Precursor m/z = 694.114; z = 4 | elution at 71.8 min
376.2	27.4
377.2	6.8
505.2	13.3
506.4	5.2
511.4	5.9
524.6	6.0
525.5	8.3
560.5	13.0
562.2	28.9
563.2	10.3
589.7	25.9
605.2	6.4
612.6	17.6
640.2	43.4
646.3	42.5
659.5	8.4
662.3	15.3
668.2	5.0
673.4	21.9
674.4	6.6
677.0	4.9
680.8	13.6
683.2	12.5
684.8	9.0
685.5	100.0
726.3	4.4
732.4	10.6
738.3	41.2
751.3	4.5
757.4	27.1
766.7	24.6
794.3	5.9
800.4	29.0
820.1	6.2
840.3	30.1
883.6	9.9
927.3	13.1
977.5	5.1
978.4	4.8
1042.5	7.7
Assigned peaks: 376.2 [y1 +K[+229.1629]] | 505.2 [y2 +E] | 562.2 [y3 +G] | 524.6 [b6 2+] | 659.5 [b9 2+ +PAT] | 766.7 [b11 2+ +DV] | 840.3 [b12 2+ +F] | 883.6 [b13 2+ +S] | 927.3 [b14 2+ +S] | 977.5 [b15 2+ +T] | 673.4 [y4-H2O] | 662.3 [y10-H2O 2+] | 800.4 [b4-H2O] | 757.4 [b11-H2O 2+] | 377.2 [y1 M+1] | 506.4 [y2 M+1] | 563.2 [y3 M+1]
ID: [+229.1629]-K[+229.1629]GSSETPATDVFSSTEEGEK[+229.1629] (99%)
PTMs: a TMT 6/10/11-plex tag on the N-terminus, a TMT 6/10/11-plex tag on K1 and a TMT 6/10/11-plex tag on K20; Chemical formula: C110[13C]12H196N25[15N]3O44; Calculated monoisotopic mass: 2772.4274 Da; Backbone bonds with an ion: 10 of 19; Source protein: 26S proteasome non-ATPase regulatory subunit 12 (Psmd12, Q9D8W5); Location: 330-349; Species: Mus musculus; Order not fixed by the main ion series: K1-T6, P7-T9, D10-V11

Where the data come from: Organism(s): Mus musculus. For digestion, trypsin was used. Which fragmentation method? CID. The fragment scans are low resolution (about ±0.5 m/z).